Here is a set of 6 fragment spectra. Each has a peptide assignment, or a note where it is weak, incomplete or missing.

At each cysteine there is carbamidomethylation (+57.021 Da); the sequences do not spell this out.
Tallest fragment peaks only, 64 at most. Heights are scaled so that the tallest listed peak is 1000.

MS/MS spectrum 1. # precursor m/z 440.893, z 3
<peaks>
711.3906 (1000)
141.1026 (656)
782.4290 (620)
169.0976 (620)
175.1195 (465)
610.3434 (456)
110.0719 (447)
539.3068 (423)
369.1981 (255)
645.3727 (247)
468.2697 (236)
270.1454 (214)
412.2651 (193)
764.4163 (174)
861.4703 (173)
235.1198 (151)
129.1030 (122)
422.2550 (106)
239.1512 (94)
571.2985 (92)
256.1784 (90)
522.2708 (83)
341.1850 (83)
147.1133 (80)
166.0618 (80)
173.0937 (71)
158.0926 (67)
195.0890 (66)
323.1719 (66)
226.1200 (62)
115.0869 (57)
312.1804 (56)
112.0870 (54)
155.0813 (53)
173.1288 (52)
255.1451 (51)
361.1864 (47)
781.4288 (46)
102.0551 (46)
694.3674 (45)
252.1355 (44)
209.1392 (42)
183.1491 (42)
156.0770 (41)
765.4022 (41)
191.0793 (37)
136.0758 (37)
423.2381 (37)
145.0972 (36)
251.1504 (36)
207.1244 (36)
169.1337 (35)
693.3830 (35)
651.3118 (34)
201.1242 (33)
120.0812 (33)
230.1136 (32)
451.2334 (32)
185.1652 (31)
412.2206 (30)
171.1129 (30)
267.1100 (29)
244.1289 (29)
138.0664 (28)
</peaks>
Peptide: HELAAEVGQRPN
P(correct): 0.30
Lower-ranked matches: SGVPINTETM[+15.9949]VR via the M+1 peak, probability 0.25
Marked peaks (top candidate): immonium E at 102.0551; immonium H at 110.0719; immonium R-NH3 at 112.0870; b4++ at 226.1200; y2 at 230.1136; b2 at 267.1100; a4 at 423.2381; b4 at 451.2334; b5 at 522.2708; y5 at 571.2985; b6 at 651.3118

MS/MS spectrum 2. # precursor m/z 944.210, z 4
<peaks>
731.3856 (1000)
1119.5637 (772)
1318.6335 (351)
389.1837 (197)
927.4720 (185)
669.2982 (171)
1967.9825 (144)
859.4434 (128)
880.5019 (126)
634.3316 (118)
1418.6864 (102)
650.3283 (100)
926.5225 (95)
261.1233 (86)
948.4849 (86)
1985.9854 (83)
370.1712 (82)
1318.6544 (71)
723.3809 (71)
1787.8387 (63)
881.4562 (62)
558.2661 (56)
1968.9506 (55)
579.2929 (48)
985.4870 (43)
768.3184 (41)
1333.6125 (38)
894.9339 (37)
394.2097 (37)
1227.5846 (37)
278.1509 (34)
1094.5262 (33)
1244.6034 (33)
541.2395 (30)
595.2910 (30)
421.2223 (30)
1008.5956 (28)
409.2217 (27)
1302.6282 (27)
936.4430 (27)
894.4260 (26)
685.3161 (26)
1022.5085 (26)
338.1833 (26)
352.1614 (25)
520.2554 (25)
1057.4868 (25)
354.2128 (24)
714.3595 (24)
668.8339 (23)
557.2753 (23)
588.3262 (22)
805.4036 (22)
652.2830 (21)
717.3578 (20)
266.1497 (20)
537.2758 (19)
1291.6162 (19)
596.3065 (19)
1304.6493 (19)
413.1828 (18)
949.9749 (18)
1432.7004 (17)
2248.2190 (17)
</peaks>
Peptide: QPYPQKPGSQPQPPAQGQAPGSQGGGQPYQPPQAYR via the M+1 peak
P(correct): 0.90
Lower-ranked matches: none
Explained intensity: 70%
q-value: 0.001
Marked peaks: internal PY at 261.1233; internal PPA at 266.1497; y2 at 338.1833; internal PQK at 354.2128; internal PGSQ at 370.1712; b3 at 389.1837; internal QPPA at 394.2097; y3 at 409.2217; y4-NH3 at 520.2554; y4 at 537.2758; internal PPQAY at 557.2753; internal PPAQGQ at 579.2929; y5 at 634.3316; b12++ at 668.8339; y6-NH3 at 714.3595; b13++ at 717.3578; y6 at 731.3856; y7 at 859.4434; y17++ at 894.4260; y17++ isotope at 894.9339; y8 at 1022.5085; b10-NH3 at 1094.5262; y9 at 1119.5637; y11 at 1304.6493; b27-H2O++ at 1318.6335; b12-H2O at 1318.6544; y13 at 1418.6864; y17 at 1787.8387; b19-H2O at 1967.9825; b19-NH3 at 1968.9506; b19 at 1985.9854

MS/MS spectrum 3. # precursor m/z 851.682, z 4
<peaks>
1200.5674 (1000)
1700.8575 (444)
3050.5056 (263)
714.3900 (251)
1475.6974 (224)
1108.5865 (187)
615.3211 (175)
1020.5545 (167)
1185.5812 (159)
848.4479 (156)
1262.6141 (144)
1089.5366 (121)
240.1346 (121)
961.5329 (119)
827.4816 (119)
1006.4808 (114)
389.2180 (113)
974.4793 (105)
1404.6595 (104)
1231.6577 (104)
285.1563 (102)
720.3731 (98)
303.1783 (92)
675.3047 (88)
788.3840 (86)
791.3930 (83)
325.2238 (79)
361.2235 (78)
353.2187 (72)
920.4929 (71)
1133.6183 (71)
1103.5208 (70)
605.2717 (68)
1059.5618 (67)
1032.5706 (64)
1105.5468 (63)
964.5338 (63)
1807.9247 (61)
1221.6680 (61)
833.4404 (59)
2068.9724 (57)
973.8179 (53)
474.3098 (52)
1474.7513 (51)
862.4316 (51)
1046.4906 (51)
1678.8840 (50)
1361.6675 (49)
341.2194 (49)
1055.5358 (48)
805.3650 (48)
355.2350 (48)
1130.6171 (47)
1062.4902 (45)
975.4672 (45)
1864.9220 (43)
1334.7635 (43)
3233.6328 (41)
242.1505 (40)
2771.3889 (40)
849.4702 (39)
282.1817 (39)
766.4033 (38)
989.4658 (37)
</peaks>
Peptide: APAIMFNEDKLDHLESAADLISGHLVGSGAAPR via the M+1 peak
P(correct): 0.85
Lower-ranked matches: none
Explained intensity: 26%
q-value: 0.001
Marked peaks: b3 at 240.1346; internal PAI at 282.1817; a4 at 325.2238; b4 at 353.2187; y7 at 615.3211; y8 at 714.3900; y9 at 827.4816; y10 at 964.5338; y28+++ at 973.8179; y12 at 1108.5865; y13 at 1221.6680; y14 at 1334.7635; y18 at 1678.8840; y19 at 1807.9247; b19 at 2068.9724; b26-NH3 at 2771.3889; y29 at 3050.5056

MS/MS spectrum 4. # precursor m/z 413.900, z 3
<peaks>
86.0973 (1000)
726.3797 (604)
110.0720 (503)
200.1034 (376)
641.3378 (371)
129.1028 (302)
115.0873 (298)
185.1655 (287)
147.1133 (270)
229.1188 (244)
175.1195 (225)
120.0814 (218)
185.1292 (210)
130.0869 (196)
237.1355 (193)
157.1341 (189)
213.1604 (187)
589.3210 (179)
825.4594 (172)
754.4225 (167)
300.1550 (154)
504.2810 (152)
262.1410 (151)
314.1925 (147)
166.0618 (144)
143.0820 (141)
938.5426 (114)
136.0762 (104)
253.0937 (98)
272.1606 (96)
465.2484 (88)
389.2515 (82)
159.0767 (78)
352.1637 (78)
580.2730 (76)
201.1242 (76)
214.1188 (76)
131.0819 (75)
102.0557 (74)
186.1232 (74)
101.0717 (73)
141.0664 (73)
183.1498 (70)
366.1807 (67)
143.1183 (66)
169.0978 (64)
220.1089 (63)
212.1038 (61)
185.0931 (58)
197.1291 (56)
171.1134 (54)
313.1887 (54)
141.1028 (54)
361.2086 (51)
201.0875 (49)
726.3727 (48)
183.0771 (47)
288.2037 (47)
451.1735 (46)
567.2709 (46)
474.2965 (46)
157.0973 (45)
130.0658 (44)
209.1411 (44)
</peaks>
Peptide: AASALALHDLTR via the M+1 peak
P(correct): 0.99
Lower-ranked matches: none
Explained intensity: 37%
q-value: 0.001
Marked peaks: immonium L/I at 86.0973; immonium H at 110.0720; a2 at 115.0873; b2 at 143.0820; y1 at 175.1195; y3-H2O++ at 186.1232; b3-H2O at 212.1038; internal SAL at 272.1606; internal LHD at 366.1807; y3 at 389.2515; y4 at 504.2810; y5 at 641.3378; y6 at 754.4225; y7 at 825.4594; y8 at 938.5426

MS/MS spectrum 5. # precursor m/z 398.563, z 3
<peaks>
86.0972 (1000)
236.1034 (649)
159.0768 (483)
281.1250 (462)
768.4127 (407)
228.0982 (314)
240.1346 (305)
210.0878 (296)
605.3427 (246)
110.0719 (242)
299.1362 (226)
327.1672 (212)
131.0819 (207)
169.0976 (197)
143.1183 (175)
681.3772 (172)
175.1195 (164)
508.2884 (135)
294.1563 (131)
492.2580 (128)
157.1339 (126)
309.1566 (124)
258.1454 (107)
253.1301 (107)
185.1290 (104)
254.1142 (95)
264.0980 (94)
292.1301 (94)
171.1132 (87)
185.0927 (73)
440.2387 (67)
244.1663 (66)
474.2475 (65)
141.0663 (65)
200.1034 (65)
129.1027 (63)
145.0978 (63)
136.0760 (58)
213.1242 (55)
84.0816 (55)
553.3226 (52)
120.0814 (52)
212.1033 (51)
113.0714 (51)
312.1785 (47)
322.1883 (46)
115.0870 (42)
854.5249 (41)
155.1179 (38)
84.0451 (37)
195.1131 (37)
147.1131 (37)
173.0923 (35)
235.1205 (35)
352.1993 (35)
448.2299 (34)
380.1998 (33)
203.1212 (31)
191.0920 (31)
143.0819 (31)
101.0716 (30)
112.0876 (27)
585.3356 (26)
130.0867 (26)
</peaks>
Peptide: IAAGISGAIQHR
P(correct): 0.90
Lower-ranked matches: none
Explained intensity: 34%
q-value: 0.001
Marked peaks: immonium Q-NH3 at 84.0451; immonium L/I at 86.0972; immonium Q at 101.0716; immonium H at 110.0719; immonium R-NH3 at 112.0876; a2 at 157.1339; y1 at 175.1195; b2 at 185.1290; internal AAG at 200.1034; internal GIS-H2O at 240.1346; internal GIS at 258.1454; y2 at 312.1785; y3 at 440.2387; y4 at 553.3226; y6 at 681.3772; y7 at 768.4127

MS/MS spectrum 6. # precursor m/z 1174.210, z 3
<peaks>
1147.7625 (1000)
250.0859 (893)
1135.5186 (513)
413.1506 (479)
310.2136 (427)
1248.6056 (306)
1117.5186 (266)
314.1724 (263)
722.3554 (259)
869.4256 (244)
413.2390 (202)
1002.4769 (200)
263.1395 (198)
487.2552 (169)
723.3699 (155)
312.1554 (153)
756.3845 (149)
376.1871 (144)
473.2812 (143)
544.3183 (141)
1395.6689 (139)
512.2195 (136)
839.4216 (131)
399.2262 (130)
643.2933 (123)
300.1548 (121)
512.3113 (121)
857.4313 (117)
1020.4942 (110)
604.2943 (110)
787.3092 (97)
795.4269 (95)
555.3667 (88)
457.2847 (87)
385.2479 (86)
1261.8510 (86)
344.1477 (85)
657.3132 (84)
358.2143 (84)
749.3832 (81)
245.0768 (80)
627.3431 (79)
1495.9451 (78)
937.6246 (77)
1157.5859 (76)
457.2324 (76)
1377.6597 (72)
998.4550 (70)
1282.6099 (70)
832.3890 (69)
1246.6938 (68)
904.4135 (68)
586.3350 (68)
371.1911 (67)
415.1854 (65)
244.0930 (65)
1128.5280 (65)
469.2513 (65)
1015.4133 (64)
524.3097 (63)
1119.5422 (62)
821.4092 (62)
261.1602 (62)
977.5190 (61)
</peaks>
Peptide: IAEVVDETYDLFLDLDADEDQIEFPIVYAC
P(correct): 0.99
Lower-ranked matches: none
Explained intensity: 69%
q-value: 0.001
Marked peaks: internal DQ at 244.0930; internal DE at 245.0768; y2 at 250.0859; internal LF at 261.1602; internal VY at 263.1395; internal AEV at 300.1548; internal PIV at 310.2136; b3 at 314.1724; internal VDE at 344.1477; internal FPI at 358.2143; internal QIE at 371.1911; internal DLF at 376.1871; a4 at 385.2479; internal AEVV at 399.2262; y3 at 413.1506; b4 at 413.2390; internal DLDA at 415.1854; internal LDLD at 457.2324; internal FPIV at 457.2847; internal PIVY at 473.2812; internal IEFP at 487.2552; y4 at 512.2195; b5 at 512.3113; internal PIVYA at 544.3183; b6 at 627.3431; y6 at 722.3554; b7 at 756.3845; b8-H2O at 839.4216; b8 at 857.4313; y7 at 869.4256; y8 at 998.4550; b9-H2O at 1002.4769; b9 at 1020.4942; b10-H2O at 1117.5186; b10 at 1135.5186; b11 at 1248.6056; b12-H2O at 1377.6597; b12 at 1395.6689

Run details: Organism: Streptomyces rimosus subsp. rimosus. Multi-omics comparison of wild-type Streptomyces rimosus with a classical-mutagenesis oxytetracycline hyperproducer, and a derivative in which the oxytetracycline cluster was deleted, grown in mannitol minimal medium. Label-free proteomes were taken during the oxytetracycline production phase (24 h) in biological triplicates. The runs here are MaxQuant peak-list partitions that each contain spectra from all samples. The proteins underwent trypsin digestion. Measured on Q Exactive HF. Note that fragments of known charge are reported as if singly charged.